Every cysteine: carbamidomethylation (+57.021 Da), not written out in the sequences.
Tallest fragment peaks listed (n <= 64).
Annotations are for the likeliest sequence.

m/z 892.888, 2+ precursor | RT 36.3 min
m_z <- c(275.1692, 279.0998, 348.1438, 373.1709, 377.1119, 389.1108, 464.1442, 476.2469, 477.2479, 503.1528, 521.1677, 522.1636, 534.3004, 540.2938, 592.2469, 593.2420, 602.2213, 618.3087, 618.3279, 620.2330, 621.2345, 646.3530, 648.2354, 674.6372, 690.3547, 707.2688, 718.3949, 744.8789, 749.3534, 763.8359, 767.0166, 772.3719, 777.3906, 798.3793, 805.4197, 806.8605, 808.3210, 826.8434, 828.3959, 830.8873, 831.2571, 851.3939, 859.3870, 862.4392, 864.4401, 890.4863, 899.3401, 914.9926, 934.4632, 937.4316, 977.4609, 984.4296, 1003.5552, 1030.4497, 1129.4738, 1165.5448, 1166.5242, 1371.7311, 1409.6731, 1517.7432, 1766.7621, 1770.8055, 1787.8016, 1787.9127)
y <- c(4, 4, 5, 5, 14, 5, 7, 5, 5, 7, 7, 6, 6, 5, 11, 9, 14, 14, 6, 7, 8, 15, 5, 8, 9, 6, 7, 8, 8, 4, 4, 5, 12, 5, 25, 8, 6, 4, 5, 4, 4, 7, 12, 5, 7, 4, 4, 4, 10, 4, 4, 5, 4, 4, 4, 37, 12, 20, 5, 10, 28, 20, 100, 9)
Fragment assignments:
mz,ion
275.1692,y2 +QK
618.3087,y5 +DLD
749.3534,y6 +M
862.4392,y7 +L
977.4609,y8 +D
1165.5448,y10 +ST
806.8605,y15++
377.1119,b4
464.1442,b5 +S
521.1677,b6 +G
620.2330,b7 +V
707.2688,b8 +S
808.3210,b9 +T
373.1709,y3-NH3
503.1528,b6-H2O
602.2213,b7-H2O
Peptide call: DGGM(ox)SGVSTDLMDLDQK, probability 0.99
Mods: oxidation on M4
Chemical formula: C70H117N19O31S2
Backbone bonds with an ion: 11 of 16
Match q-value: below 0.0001
Protein match: Replicative DNA helicase (CCNA_01737, A0A0H3C7A8)
Order not shown by the fragments: D1-G2, G3-M4, D13-D15, Q16-K17

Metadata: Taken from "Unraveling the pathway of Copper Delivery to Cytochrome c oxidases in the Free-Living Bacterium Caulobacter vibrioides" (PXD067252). The sample was sourced from Caulobacter vibrioides NA1000. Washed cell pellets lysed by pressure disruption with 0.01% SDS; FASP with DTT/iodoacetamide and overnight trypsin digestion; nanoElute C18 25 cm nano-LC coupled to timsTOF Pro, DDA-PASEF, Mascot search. Conditions of this sample: strain: NA1000; material: whole cells. enzyme=trypsin. The peptides were measured on timsTOF Pro.